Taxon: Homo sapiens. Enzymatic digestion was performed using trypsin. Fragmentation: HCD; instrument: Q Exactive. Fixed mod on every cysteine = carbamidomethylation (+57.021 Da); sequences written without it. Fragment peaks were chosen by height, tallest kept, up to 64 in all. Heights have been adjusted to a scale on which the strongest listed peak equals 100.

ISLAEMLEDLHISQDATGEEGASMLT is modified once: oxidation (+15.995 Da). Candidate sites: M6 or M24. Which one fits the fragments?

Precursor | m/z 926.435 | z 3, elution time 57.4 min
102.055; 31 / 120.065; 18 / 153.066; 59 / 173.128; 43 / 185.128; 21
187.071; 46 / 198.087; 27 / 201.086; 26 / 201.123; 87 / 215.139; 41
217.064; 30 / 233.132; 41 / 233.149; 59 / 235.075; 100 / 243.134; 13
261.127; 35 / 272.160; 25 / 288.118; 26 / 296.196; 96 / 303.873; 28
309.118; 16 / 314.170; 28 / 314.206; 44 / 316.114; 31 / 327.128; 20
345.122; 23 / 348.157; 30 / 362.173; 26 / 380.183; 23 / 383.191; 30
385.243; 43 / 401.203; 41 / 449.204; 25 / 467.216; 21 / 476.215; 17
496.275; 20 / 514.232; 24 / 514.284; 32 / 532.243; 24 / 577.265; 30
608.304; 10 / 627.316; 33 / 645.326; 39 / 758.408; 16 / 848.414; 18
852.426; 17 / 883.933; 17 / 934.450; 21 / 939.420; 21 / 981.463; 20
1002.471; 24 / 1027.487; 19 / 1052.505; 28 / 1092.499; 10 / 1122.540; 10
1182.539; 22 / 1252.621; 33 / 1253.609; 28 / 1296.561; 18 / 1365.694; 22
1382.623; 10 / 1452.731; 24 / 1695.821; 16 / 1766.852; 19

Modified at M24: ISLAEMLEDLHISQDATGEEGASM(ox)LT. M24, not M6, is consistent with b6 at 645.326, b9 at 1002.471 and b11 at 1252.621.

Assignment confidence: very high
Peak annotations: y1-18 (102.055), y1 (120.065), a2 (173.128), int(LA) (185.128), int(DA) (187.071), int(AE) (201.086), b2 (201.123), y2-18 (215.139), int(SM(ox)-18) (217.064), int(M(ox)L-28) (233.132), y2 (233.149), int(SM(ox)) (235.075), int(LE) (243.134), int(M(ox)L) (261.127), int(SLA) (272.160), int(DAT) (288.118), b3-18 (296.196), int(LAE) (314.170), b3 (314.206), int(GEE) (316.114), int(SM(ox)L) (348.157), y3-18 (362.173), y3 (380.183), b4 (385.243), int(SLAE) (401.203), y4-18 (449.204), y4 (467.216), b5-18 (496.275), b5 (514.284), y6-18 (577.265), b6-18 (627.316), b6 (645.326), b7 (758.408), b15^2 (848.414), b16^2 (883.933), b17^2 (934.450), b9 (1002.471), b19^2 (1027.487), b11 (1252.621), b12 (1365.694), b13 (1452.731), b15 (1695.821), b16 (1766.852)